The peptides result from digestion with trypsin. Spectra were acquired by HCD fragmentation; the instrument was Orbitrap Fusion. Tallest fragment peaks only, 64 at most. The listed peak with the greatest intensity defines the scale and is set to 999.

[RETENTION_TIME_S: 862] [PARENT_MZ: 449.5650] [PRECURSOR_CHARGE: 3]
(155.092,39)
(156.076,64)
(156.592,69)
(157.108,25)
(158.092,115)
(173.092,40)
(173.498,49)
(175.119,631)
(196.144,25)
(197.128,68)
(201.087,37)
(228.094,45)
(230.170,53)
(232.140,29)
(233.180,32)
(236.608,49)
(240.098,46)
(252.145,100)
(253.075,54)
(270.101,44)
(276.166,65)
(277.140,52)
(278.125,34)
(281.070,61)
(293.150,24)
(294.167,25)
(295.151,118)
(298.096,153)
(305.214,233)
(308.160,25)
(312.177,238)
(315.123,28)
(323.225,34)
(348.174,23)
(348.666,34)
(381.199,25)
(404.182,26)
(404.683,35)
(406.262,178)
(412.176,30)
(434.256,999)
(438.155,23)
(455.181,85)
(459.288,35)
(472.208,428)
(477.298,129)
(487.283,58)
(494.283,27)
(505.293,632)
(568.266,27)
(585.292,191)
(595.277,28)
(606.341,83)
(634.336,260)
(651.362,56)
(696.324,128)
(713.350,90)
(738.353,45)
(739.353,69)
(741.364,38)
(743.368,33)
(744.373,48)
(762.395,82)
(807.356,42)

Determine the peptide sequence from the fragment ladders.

The precursor sits at m/z 449.5650 with charge 3+, so the neutral mass is 1345.673 Da.

y-ion series, C-terminus onward, starting at 19.018 (water plus a proton):
y1 175.119: +156.101 = R
y2 312.177: +137.058 = H
y3 472.208: +160.031 = C(+57.02)
y4 585.292: +113.084 = L/I
y5 713.350: +128.058 = Q
Remainder from the last y ion to MH+: 633.33 = a gap, not read here

Starting from a proton (1.007), the b series reads from the N-terminus:
b1 434.256: +433.249 = E with the terminal +304.21
b2 505.293: +71.037 = A
b3 634.336: +129.043 = E
b4 762.395: +128.059 = Q

The peptide [+304.2071]-EAEQLC[+57.0215]HR is the match, with a theoretical mass of 1345.673 Da. Caveat: nothing in these steps tells L from I.

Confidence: very strong, 99%
Ion assignments:
y1 175.12
y2 312.18
y2^2 156.59
y3 472.21
y3^2 236.61
y4 585.29
y4^2 293.15
y5 713.35
b1 434.26
b2 505.29
b3 634.34
b4 762.40
y1-H2O 157.11
y1-NH3 158.09
y2-H2O 294.17
y2-NH3 295.15
y3-NH3 455.18
y3-NH3^2 228.09
y4-NH3 568.27
y5-NH3 696.32
y5-NH3^2 348.67
b2-H2O 487.28
a1 406.26
a2 477.30
a3 606.34
int(AE-CO) 173.09
int(AE) 201.09
int(C[+57.0215]H-CO) 270.10
int(C[+57.0215]H) 298.10
cleaved tag 305.21